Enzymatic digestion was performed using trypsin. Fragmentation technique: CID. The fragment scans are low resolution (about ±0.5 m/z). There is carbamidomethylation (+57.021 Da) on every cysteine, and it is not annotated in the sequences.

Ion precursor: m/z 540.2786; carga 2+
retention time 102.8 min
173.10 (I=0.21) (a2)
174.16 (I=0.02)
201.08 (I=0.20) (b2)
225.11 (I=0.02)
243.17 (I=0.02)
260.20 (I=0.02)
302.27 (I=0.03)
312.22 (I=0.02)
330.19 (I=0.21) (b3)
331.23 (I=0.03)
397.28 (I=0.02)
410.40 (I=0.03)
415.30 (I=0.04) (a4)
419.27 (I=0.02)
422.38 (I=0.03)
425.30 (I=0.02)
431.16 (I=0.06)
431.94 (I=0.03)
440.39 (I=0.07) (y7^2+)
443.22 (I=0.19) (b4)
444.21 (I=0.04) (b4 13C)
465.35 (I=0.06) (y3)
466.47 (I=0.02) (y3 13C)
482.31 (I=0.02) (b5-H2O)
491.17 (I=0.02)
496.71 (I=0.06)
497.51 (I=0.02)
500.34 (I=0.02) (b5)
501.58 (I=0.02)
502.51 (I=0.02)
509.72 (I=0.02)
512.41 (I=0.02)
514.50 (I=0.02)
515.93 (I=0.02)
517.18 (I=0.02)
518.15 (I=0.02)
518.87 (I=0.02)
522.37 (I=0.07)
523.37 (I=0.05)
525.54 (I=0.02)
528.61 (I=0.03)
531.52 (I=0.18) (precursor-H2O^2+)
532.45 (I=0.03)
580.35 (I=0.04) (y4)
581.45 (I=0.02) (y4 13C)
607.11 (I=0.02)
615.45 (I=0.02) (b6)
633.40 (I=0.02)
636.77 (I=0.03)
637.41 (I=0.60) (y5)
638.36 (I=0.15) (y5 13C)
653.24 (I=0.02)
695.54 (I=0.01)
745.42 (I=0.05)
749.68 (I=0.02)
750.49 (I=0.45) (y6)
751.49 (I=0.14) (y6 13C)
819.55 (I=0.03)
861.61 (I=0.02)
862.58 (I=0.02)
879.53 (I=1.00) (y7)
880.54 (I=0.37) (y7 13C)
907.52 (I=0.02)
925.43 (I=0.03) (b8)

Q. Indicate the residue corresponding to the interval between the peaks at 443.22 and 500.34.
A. The two peaks differ by 57.12; this matches glycine (G), residue mass 57.02.

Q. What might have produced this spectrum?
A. SLELGDYFK(+8)
Match confidence: 0.99
Alternative assignments: none

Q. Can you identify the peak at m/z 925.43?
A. The ion at m/z 925.43 is b8, corresponding to the first 8 residues (SLELGDYF), charge 1+.

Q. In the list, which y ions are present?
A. y3, y4, y5, y6 and y7.

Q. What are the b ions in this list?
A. b2, b3, b4, b5, b6 and b8.

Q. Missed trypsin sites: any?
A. Missed cleavages: none.